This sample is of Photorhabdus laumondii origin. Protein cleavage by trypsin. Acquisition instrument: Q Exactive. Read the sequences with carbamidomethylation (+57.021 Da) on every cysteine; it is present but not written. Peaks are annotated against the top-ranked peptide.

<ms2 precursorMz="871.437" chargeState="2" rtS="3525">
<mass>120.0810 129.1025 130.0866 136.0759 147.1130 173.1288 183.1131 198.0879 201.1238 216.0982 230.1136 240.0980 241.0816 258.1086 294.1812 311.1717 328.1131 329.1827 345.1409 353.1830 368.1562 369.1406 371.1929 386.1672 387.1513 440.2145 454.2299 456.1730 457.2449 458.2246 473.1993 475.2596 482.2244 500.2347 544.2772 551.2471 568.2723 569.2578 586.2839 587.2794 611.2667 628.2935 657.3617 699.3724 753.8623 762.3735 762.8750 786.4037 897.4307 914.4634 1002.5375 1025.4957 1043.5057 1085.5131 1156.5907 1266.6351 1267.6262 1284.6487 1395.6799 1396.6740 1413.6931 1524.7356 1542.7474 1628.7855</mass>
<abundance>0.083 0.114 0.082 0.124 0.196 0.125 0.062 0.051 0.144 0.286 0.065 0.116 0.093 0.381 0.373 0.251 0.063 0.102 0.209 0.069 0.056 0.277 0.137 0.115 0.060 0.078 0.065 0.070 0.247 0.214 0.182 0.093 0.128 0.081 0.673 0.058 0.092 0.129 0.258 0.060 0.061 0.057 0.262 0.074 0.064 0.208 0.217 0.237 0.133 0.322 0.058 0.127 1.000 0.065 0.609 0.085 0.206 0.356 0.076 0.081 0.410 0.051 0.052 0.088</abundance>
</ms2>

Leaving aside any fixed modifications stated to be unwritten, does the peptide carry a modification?
No, nothing to report.

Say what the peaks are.
147.1130: y1, 294.1812: y2, 457.2449: y3, 544.2772: y4, 657.3617: y5, 786.4037: y6, 914.4634: y7, 1043.5057: y8, 1156.5907: y9, 1284.6487: y10, 1413.6931: y11, 1628.7855: y13, 201.1238: b2, 329.1827: b3, 458.2246: b4, 586.2839: b5, 699.3724: b6, 1085.5131: b9, 129.1025: y1-H2O, 130.0866: y1-NH3, 897.4307: y7-NH3, 1025.4957: y8-H2O, 1266.6351: y10-H2O, 1395.6799: y11-H2O, 1396.6740: y11-NH3, 1524.7356: y12-NH3, 762.3735: y12-H2O++, 183.1131: b2-H2O, 311.1717: b3-H2O, 440.2145: b4-H2O, 568.2723: b5-H2O, 569.2578: b5-NH3, 1267.6262: b11-H2O, 173.1288: a2, 198.0879: int(SQ-H2O), 216.0982: int(SQ), 230.1136: int(QE-CO), 240.0980: int(QE-H2O), 258.1086: int(QE), 345.1409: int(SQE), 353.1830: int(EQI-H2O), 368.1562: int(QEQ-H2O), 369.1406: int(EQE-H2O), 371.1929: int(EQI), 386.1672: int(QEQ), 387.1513: int(EQE), 473.1993: int(SQEQ), 500.2347: int(EQIE), 120.0810: Imm-F, 136.0759: Imm-Y, 587.2794: b5 iso1, 762.8750: y12-H2O++ iso1

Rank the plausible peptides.
ISQEQIEQEISYFK (near certain)